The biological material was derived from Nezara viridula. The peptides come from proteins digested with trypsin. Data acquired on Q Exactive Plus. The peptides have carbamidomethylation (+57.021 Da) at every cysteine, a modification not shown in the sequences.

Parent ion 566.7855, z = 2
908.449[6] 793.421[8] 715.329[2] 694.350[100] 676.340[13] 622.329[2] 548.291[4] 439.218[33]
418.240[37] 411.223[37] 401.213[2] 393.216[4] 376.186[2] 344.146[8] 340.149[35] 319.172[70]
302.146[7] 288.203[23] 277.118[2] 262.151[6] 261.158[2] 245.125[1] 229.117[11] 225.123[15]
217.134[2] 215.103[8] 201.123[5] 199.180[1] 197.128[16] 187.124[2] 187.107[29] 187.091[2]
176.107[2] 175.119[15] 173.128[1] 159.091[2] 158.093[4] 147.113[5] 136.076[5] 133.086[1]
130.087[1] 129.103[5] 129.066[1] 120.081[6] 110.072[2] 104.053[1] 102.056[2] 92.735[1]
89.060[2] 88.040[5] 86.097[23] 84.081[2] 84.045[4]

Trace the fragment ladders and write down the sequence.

Neutral precursor mass: 1131.556 Da, from m/z 566.7855 at charge 2+.

From a start of water plus a proton (19.018), the y ions read from the C-terminal end:
y1 175.119: +156.101 = R
y2 262.151: +87.032 = S
y3 319.172: +57.021 = G
y4 418.240: +99.068 = V
y6 694.350: +276.110 = a gap (could be E + F, in either order)
y7 793.421: +99.071 = V
y8 908.449: +115.028 = D
What remains between the final y ion and the whole peptide (MH+)? 224.11 = a gap that this step does not resolve

b series, read from the N-terminus, starting from a proton (1.007):
b ion 225.123: +224.116 = a gap that this step does not resolve
b ion 340.149: +115.026 = D
b ion 439.218: +99.069 = V
b ion 715.329: +276.111 = a gap (could be E + F, in either order)

So far the sequence reads [gap 224.116]DV[gap 276.111]VGSR, with masses in place of the unread parts.

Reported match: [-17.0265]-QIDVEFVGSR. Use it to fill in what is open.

Gap 224.116 -> [-17.0265]-QI (224.116)
Gap 276.111 -> EF (276.111)
Calculated mass 1131.556 Da; observed 1131.556 Da.

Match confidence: very strong
Peaks accounted for: 175.119 is y1, 262.151 is y2, 319.172 is y3, 418.240 is y4, 694.350 is y6, 793.421 is y7, 908.449 is y8, 225.123 is b2, 340.149 is b3, 439.218 is b4, 715.329 is b6, 158.093 is y1-NH3, 245.125 is y2-NH3, 302.146 is y3-NH3, 401.213 is y4-NH3, 676.340 is y6-H2O, 84.045 is a1, 197.128 is a2, 411.223 is a4, 187.107 is internal DV-CO, 201.123 is internal ID-CO, 215.103 is internal DV, 229.117 is internal ID, 277.118 is internal EF, 344.146 is internal DVE, 376.186 is internal VEF, 86.097 is imm. L/I, 88.040 is imm. D, 102.056 is imm. E, 120.081 is imm. F